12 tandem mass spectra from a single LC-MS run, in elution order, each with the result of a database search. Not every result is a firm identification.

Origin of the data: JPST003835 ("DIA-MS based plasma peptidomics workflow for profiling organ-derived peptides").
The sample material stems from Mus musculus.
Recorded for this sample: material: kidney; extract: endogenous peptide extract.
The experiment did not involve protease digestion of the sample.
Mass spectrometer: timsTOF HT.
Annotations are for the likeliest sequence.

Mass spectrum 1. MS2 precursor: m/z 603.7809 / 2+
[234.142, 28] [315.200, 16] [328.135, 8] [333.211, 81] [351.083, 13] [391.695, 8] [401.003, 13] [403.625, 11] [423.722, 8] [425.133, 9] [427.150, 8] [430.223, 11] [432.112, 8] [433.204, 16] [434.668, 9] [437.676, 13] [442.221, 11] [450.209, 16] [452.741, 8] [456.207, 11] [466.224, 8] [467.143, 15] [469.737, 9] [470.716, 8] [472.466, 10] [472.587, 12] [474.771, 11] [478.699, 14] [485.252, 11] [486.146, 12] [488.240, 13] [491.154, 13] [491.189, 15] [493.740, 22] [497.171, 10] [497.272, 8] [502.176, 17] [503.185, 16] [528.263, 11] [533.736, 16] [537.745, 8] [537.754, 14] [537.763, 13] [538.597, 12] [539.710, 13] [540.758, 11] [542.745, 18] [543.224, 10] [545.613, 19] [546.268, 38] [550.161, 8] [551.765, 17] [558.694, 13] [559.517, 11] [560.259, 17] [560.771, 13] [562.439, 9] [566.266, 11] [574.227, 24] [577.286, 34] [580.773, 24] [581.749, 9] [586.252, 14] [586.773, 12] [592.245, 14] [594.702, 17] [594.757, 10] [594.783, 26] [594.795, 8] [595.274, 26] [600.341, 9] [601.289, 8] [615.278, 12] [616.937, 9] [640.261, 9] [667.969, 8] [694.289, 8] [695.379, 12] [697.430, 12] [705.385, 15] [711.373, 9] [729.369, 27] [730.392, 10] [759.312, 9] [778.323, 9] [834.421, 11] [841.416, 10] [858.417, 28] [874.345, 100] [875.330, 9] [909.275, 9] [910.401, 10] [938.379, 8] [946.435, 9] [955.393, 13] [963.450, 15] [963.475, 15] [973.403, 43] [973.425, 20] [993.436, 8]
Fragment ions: [(234.142, "y2+ +KS"), (333.211, "y3+ +V"), (577.286, "y5+ +ED"), (705.385, "y6+ +K"), (834.421, "y7+ +E"), (963.475, "y8+ +E"), (546.268, "y9++ +Q"), (502.176, "b4+"), (759.312, "b6+ +KE"), (874.345, "b7+ +D"), (437.676, "b7++"), (973.403, "b8+ +V"), (315.200, "y3-H2O+"), (430.223, "y4-H2O+"), (560.259, "y5-NH3+"), (946.435, "y8-NH3+"), (537.754, "y9-NH3++"), (955.393, "b8-H2O+"), (478.699, "b8-NH3++"), (542.745, "b9-NH3++"), (594.783, "prec-H2O++"), (595.274, "prec-NH3++")]
Proposed peptide: DQEEKEDVKS
Certainty: 0.90
Calculated mass: 1205.5412 Da; Error: +5.0 ppm; Intensity explained: 38%

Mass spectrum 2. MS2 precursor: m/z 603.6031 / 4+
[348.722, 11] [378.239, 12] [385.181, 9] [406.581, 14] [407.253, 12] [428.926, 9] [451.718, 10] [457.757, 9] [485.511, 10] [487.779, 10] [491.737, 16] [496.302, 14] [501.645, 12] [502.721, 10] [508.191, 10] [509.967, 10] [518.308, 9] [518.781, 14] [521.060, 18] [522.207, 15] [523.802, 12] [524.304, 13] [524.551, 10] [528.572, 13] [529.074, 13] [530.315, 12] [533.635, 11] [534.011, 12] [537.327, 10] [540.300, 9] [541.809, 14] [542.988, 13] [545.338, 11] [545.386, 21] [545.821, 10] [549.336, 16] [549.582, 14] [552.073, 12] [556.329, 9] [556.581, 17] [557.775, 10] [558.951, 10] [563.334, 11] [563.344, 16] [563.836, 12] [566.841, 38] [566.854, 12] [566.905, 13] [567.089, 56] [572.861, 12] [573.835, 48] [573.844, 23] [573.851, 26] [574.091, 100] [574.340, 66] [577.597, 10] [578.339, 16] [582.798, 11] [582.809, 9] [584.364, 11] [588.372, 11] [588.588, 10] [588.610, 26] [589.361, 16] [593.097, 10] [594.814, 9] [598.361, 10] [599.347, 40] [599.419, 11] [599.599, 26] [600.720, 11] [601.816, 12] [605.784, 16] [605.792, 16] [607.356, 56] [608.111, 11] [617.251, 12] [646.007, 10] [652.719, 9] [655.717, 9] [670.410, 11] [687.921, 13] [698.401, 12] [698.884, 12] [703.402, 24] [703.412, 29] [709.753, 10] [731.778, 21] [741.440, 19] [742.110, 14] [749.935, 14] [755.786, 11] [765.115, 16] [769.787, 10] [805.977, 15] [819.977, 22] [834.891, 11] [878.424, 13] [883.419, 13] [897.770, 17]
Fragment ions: nothing assigned
Proposed peptide: unidentified

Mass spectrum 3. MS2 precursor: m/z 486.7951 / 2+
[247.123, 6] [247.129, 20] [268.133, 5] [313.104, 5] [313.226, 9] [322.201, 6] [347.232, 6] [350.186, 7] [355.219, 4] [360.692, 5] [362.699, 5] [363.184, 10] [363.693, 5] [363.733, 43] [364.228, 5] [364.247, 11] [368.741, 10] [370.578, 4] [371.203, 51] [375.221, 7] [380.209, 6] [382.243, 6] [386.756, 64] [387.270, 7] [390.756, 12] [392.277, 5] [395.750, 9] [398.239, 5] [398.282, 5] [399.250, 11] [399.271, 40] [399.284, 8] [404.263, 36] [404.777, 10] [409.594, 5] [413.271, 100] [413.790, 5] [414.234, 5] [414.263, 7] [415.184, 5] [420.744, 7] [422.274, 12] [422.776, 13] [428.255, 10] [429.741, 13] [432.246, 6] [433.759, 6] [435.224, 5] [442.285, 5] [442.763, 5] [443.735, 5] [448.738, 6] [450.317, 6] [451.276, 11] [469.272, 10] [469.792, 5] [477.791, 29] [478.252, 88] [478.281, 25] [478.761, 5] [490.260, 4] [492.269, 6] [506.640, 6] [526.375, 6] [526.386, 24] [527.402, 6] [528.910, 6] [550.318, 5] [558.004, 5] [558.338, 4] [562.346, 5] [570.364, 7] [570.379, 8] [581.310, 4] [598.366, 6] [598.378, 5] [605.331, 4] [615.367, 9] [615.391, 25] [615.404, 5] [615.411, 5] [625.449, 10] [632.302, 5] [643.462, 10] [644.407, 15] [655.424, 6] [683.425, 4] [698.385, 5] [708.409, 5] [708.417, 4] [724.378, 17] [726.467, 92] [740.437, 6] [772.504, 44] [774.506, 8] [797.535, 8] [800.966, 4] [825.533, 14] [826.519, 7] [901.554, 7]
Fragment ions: [(247.129, "y2+ +VE"), (375.221, "y3+ +K"), (644.407, "y5+ +RI"), (772.504, "y6+ +K"), (386.756, "y6++"), (901.554, "y7+ +E"), (451.276, "y7++"), (598.366, "b5+"), (726.467, "b6+ +K"), (363.733, "b6++"), (825.533, "b7+ +V"), (413.271, "b7++"), (442.763, "y7-NH3++"), (355.219, "b6-NH3++"), (404.263, "b7-H2O++"), (797.535, "a7+"), (477.791, "prec-H2O++"), (478.281, "prec-NH3++"), (526.386, "int(KRIK)")]
Proposed peptide: AEKRIKVE
Certainty: 0.90
Calculated mass: 971.5764 Da; Error: -0.8 ppm; Intensity explained: 44%; From protein: Isocitrate dehydrogenase [NADP], mitochondrial (Idh2, P54071)

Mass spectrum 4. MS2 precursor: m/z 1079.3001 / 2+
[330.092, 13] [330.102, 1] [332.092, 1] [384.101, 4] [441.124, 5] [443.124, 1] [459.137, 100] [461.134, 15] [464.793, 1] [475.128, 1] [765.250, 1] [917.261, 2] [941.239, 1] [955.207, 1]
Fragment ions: nothing assigned
Proposed peptide: no reliable match

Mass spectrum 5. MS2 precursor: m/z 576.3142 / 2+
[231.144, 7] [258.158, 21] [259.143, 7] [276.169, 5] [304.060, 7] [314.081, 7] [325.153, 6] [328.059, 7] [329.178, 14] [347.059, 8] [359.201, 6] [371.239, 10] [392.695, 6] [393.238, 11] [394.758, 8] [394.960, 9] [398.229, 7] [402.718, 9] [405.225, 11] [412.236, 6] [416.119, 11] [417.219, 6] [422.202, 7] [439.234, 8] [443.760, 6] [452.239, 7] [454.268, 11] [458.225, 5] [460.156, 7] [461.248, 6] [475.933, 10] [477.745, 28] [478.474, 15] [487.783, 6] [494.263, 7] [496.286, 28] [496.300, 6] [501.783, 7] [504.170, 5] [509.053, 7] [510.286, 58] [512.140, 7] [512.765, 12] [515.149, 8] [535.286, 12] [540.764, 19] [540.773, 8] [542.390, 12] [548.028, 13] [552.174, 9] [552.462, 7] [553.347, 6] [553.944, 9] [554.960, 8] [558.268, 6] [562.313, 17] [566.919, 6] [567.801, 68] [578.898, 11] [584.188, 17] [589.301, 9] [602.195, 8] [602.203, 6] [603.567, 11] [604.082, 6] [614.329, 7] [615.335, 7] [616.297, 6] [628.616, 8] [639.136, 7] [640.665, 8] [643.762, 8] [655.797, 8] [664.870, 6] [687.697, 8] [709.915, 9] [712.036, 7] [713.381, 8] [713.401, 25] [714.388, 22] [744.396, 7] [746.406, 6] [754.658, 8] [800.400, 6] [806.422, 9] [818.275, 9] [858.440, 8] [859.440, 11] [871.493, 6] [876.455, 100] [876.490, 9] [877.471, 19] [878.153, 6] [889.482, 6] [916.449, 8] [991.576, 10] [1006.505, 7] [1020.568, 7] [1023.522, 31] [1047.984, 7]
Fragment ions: [(329.178, "y3+ +PVN"), (458.225, "y4+ +E"), (614.329, "y5+ +R"), (713.401, "y6+ +V"), (876.455, "y7+ +Y"), (1023.522, "y8+ +F"), (276.169, "b2+ +KF"), (439.234, "b3+ +Y"), (510.286, "b8++"), (858.440, "y7-H2O+"), (859.440, "y7-NH3+"), (1006.505, "y8-NH3+"), (258.158, "b2-H2O+"), (259.143, "b2-NH3+"), (422.202, "b3-NH3+"), (806.422, "b6-NH3+"), (452.239, "b7-NH3++"), (567.801, "prec-NH3++")]
Proposed peptide: KFYVREPVN
Certainty: 0.99
Calculated mass: 1150.6135 Da; Error: +0.3 ppm; Intensity explained: 35%; From protein: NADH dehydrogenase [ubiquinone] 1 subunit C1, mitochondrial (Ndufc1, Q9CQY9)

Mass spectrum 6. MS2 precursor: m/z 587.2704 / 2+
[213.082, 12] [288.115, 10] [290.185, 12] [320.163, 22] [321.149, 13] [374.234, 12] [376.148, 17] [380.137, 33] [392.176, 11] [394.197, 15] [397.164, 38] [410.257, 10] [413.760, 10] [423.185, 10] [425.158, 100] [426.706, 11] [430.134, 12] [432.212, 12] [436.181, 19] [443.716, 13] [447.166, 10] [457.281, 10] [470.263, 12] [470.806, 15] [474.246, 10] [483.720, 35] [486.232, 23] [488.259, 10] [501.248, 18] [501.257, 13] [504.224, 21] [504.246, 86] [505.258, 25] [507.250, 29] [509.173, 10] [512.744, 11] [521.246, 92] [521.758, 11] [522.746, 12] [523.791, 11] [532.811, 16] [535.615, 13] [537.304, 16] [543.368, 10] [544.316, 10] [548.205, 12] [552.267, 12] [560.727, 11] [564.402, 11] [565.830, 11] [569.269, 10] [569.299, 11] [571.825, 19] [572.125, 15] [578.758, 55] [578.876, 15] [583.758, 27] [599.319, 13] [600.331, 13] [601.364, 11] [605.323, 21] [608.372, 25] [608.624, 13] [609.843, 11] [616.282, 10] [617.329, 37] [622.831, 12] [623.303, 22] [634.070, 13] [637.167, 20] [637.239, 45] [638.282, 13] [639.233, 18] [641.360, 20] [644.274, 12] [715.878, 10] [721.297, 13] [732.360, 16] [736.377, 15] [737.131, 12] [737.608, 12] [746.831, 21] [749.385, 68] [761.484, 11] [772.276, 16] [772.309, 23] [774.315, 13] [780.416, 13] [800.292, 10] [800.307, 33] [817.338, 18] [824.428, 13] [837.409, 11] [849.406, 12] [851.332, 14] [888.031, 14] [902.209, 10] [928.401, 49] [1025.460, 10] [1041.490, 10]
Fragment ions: [(374.234, "y3+ +KLN"), (537.304, "y4+ +Y"), (749.385, "y6+ +PD"), (443.716, "y7++ +H"), (425.158, "b3+ +[Acetyl]-MNH"), (637.239, "b5+ +PD"), (800.307, "b6+ +Y"), (928.401, "b7+ +K"), (1041.490, "b8+ +L"), (521.246, "b8++"), (732.360, "y6-NH3+"), (397.164, "a3+"), (772.309, "a6+"), (578.758, "prec-NH3++"), (376.148, "int(PDY)"), (504.246, "int(PDYK)"), (617.329, "int(PDYKL)")]
Proposed peptide: [Acetyl]-MNHPDYKLN
Certainty: 0.90
Calculated mass: 1172.5284 Da; Error: -1.9 ppm; Intensity explained: 37%; From protein: DIS3-like exonuclease 2 (Dis3l2, Q8CI75)

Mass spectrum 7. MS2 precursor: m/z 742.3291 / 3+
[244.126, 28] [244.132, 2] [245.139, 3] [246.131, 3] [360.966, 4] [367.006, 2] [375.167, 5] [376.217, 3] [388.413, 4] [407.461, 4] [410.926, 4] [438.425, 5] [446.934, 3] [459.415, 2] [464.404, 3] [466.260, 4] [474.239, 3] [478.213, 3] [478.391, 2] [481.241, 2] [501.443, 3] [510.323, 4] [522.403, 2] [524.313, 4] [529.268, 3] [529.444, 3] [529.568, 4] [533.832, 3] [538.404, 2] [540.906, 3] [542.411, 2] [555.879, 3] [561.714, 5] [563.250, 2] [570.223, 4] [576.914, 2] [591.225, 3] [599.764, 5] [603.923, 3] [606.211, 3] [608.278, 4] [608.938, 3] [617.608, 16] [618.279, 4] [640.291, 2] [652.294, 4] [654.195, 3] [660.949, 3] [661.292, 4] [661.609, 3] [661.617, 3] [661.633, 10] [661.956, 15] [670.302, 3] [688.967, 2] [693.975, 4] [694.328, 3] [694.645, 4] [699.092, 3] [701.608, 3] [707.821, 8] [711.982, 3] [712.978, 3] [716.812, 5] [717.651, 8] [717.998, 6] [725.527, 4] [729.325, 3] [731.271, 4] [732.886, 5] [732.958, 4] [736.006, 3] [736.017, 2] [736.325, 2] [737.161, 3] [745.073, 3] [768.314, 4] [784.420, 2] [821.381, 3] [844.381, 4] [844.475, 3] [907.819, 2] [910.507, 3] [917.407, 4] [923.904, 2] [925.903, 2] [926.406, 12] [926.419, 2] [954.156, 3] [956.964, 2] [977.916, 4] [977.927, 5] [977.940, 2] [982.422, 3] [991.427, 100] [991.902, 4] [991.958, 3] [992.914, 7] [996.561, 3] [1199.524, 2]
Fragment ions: [(244.132, "y3+ +PAG"), (375.167, "y4+ +M"), (599.764, "b10++"), (716.812, "b12++ +PH"), (844.381, "b15++ +PGT"), (925.903, "b16++ +Y"), (991.427, "b17++ +M"), (707.821, "b12-H2O++"), (917.407, "b16-NH3++"), (982.422, "b17-H2O++"), (736.325, "prec-H2O+++")]
Proposed peptide: [Acetyl]-MENHSKQTEAPHPGTYMPAG
Certainty: 0.60

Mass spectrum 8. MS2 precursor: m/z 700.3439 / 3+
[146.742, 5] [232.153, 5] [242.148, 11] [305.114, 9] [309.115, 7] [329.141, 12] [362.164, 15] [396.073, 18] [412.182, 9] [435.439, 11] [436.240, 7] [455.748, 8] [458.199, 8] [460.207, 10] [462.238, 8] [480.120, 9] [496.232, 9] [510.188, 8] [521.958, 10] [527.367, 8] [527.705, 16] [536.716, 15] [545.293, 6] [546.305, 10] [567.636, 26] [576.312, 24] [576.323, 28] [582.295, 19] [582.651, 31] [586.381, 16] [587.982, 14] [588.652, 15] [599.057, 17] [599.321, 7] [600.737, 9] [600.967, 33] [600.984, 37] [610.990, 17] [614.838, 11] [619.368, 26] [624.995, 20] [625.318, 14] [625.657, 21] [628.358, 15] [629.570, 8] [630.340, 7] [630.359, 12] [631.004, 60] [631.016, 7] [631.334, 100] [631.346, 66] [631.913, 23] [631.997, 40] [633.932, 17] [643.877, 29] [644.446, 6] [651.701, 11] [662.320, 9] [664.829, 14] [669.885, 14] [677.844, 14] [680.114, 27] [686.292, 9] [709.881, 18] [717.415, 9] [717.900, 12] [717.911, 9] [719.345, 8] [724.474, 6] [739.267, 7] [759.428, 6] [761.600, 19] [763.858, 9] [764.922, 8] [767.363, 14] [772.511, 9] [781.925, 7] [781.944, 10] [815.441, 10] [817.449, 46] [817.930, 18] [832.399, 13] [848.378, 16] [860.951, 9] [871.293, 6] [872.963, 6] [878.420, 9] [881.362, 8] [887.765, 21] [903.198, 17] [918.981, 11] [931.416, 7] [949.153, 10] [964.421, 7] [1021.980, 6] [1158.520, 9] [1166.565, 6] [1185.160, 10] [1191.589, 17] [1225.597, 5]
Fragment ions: nothing assigned
Proposed peptide: unassigned

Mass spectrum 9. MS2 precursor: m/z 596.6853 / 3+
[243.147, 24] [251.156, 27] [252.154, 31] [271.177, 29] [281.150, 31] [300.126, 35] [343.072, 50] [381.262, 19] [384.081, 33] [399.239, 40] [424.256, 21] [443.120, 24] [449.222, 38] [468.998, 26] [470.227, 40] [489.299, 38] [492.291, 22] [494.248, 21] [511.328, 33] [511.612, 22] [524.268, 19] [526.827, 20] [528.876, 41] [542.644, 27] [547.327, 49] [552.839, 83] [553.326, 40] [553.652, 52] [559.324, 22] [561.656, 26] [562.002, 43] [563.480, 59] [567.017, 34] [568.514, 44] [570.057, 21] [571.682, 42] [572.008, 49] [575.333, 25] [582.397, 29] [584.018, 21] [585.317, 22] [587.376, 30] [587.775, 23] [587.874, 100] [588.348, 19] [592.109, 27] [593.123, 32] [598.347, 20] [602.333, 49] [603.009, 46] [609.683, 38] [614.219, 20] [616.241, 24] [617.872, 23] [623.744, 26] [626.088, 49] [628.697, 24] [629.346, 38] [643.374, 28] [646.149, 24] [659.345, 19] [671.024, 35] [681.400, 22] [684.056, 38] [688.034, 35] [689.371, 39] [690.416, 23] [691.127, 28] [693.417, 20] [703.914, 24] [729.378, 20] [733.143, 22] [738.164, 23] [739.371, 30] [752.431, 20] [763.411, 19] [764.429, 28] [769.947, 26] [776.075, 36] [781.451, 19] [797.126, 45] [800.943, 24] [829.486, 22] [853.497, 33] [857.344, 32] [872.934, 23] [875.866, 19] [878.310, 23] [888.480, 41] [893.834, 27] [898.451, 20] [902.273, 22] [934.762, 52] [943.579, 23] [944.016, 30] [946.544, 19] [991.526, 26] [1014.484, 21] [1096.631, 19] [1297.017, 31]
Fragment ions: [(1096.631, "y9+"), (598.347, "y10++ +V"), (492.291, "b4+"), (703.914, "y12-H2O++"), (575.333, "b5-H2O+")]
Proposed peptide: LHLQTVPSKVVYKYI
Certainty: 0.25
Competing matches: ARKM[Oxidation]RLRRRKDSAQ, probability 0.05

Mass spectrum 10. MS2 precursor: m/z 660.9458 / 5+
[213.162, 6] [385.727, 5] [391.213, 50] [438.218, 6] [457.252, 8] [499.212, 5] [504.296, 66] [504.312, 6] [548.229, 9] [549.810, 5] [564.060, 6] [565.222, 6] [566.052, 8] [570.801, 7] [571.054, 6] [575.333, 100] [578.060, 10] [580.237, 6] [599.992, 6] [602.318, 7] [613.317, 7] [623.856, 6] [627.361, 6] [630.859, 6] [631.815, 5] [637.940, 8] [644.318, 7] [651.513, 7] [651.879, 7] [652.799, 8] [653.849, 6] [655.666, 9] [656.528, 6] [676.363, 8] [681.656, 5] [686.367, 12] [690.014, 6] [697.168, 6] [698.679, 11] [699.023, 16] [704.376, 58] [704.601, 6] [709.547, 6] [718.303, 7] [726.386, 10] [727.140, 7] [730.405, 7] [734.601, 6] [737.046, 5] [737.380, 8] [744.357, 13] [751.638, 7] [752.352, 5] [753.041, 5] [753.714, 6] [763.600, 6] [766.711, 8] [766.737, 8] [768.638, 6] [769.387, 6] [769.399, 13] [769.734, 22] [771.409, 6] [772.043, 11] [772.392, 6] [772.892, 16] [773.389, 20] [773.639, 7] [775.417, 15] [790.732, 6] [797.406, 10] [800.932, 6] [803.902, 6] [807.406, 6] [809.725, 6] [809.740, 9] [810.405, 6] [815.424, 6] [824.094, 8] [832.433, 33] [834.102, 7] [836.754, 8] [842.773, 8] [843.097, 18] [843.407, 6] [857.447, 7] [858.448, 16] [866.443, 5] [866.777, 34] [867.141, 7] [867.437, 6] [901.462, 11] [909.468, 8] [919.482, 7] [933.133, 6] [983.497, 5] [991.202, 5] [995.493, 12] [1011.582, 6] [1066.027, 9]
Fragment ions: nothing assigned
Proposed peptide: no confident match

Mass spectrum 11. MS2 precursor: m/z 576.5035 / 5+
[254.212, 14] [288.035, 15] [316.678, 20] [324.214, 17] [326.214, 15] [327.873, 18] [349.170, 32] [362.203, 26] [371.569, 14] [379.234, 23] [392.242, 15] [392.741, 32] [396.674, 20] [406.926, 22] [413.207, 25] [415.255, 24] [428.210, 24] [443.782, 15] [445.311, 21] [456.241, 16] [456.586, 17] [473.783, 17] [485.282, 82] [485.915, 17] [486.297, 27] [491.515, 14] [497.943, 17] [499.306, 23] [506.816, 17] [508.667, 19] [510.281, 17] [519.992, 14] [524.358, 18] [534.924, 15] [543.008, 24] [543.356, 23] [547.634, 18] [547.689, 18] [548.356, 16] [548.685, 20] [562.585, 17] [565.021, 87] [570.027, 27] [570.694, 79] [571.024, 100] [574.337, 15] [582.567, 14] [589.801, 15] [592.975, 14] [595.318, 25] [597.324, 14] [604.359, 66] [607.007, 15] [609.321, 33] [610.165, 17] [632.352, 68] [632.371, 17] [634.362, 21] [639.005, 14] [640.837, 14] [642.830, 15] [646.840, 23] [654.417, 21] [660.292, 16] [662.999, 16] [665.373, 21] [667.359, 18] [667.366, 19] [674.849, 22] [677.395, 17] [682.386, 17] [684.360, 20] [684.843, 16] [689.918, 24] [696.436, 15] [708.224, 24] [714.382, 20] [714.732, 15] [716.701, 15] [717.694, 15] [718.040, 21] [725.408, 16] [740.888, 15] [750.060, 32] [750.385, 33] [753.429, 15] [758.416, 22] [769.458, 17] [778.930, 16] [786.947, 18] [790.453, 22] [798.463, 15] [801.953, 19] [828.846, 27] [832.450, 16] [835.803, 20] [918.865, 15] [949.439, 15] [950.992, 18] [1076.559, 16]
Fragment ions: nothing assigned
Proposed peptide: no confident match

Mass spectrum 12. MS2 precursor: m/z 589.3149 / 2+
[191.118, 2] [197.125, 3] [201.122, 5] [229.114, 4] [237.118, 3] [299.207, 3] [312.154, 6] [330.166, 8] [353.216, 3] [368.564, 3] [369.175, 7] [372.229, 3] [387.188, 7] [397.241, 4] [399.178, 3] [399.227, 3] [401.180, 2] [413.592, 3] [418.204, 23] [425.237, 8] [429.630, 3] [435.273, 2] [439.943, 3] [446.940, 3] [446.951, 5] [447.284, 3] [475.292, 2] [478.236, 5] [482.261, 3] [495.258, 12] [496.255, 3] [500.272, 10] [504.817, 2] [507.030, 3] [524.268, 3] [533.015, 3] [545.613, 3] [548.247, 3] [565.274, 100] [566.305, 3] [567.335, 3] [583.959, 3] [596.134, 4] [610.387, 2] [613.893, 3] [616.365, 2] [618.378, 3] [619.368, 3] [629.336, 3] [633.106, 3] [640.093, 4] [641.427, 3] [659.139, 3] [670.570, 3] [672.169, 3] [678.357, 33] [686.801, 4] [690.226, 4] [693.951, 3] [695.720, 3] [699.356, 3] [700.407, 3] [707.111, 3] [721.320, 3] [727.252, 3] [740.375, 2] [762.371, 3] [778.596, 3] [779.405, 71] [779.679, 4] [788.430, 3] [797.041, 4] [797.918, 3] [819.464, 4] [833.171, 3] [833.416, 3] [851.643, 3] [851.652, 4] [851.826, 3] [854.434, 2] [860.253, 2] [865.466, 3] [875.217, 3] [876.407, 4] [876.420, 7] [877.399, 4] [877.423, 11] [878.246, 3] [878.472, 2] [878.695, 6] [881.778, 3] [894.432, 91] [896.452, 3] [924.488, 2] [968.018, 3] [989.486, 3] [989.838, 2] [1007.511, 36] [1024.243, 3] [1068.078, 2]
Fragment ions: [(418.204, "y3+ +QDR"), (565.274, "y4+ +F"), (678.357, "y5+ +L"), (779.405, "y6+ +T"), (894.432, "y7+ +D"), (1007.511, "y8+ +I"), (399.227, "b4+"), (500.272, "b5+ +T"), (401.180, "y3-NH3+"), (548.247, "y4-NH3+"), (762.371, "y6-NH3+"), (876.420, "y7-H2O+"), (877.399, "y7-NH3+"), (495.258, "y8-H2O++"), (482.261, "b5-H2O+"), (312.154, "int(IDT-H2O)"), (330.166, "int(IDT)")]
Proposed peptide: GIIDTLFQDR
Certainty: 0.98
Calculated mass: 1176.6139 Da; Error: +1.2 ppm; Intensity explained: 60%; From protein: Clusterin (Clu, Q06890)